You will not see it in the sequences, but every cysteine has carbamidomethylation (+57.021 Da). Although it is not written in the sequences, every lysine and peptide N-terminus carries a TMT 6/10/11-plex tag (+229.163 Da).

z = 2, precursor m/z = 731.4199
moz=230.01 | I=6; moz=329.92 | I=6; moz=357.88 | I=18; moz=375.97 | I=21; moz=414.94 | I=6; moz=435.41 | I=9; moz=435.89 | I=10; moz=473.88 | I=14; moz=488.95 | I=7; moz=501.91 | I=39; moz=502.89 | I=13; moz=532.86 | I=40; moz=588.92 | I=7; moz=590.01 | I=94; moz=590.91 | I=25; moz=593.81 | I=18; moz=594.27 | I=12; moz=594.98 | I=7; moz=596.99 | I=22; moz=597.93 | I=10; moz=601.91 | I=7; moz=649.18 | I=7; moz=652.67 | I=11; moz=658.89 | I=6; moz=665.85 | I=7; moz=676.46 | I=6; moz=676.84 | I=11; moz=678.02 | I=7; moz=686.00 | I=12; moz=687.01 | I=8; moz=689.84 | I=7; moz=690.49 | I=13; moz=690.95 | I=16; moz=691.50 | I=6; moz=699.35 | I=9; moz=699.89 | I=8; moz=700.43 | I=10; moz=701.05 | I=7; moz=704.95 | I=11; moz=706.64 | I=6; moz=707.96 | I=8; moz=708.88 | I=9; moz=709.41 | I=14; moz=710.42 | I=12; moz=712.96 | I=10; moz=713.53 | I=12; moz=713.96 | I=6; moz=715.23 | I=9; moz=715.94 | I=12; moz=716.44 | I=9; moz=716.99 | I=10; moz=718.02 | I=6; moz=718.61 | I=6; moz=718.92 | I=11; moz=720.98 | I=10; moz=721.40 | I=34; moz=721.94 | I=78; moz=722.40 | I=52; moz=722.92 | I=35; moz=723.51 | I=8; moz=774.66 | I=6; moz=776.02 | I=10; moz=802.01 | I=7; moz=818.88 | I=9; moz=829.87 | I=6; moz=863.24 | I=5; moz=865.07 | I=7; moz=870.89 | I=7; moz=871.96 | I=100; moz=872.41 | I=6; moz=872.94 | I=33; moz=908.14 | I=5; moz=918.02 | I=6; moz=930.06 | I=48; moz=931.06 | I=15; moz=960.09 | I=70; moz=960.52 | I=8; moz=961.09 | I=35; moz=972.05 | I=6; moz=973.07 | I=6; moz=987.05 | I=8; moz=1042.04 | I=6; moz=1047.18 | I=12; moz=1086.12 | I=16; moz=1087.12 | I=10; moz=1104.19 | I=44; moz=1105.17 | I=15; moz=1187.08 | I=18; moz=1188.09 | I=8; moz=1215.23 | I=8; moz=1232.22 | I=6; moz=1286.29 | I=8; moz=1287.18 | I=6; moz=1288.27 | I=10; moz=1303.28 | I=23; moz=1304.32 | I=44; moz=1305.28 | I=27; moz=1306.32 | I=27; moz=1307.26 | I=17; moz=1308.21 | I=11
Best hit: QGSPSADTLK (confidence 99%)
Elemental formula: C57[13C]8H110N14[15N]2O21
Precursor mass error: +0.8 ppm
Backbone bonds with an ion: 9 of 9
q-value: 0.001
Organism: Homo sapiens
Observed mass: 1460.825 Da
Matched peaks: 871.96: b7, 590.01: y3, 721.94: precursor-H2O++, 960.09: y7, 1104.19: y9, 501.91: b3, 590.91: y3 13C, 375.97: y1, 357.88: b1, 1086.12: b9, 1105.17: y9 13C, 473.88: a3, 502.89: b3 13C, 1047.18: y8, 686.00: b5, 704.95: y4, 776.02: y5, 1087.12: b9 13C, 488.95: y2, 973.07: b8, 414.94: b2, 329.92: a1, 863.24: y6

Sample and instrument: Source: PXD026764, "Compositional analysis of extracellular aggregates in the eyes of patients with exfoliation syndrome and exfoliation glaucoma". The sample derives from Homo sapiens. Sample conditions: material: lens capsule; fraction: 17% acetonitrile elution step. The peptides come from proteins digested with trypsin. Instrument: Orbitrap Fusion (fragmentation by CID). Expect fragment mass errors of up to 0.5 m/z.